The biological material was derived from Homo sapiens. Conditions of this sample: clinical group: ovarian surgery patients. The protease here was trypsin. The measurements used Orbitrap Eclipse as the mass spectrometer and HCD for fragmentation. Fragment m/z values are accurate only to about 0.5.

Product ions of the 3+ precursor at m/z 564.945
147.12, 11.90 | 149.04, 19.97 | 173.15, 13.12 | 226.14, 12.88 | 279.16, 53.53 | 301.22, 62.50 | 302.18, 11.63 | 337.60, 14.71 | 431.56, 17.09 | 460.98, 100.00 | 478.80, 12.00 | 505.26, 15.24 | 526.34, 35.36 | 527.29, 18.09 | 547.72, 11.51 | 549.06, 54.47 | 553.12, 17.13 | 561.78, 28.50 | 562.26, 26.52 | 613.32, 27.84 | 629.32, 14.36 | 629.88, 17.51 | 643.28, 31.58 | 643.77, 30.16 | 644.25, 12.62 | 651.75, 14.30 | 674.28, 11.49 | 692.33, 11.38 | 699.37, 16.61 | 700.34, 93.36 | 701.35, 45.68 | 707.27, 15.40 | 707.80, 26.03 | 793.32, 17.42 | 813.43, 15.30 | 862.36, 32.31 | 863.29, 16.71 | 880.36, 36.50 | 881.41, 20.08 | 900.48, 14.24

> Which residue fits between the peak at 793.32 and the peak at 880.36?
That is a gap of 87.04, so it matches serine (S) (residue mass 87.03).

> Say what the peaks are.
147.12 y1 | 301.22 y3 | 526.34 y5 | 613.32 y6 | 674.28 b6-H2O | 692.33 b6 | 700.34 y7 | 701.35 y7 isotope | 793.32 b7 | 813.43 y8 | 862.36 b8-H2O | 863.29 b8-H2O isotope | 880.36 b8 | 881.41 b8 isotope | 900.48 y9

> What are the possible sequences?
* ERAM[+15.9949]STTSISSPQPGK (99%)

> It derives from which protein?
Drebrin-like protein (DBNL, Q9UJU6), residues 265 to 280.

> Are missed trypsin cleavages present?
Yes; the enzyme missed 1, after R2.

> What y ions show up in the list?
y1, y3, y5, y6, y7, y8 and y9.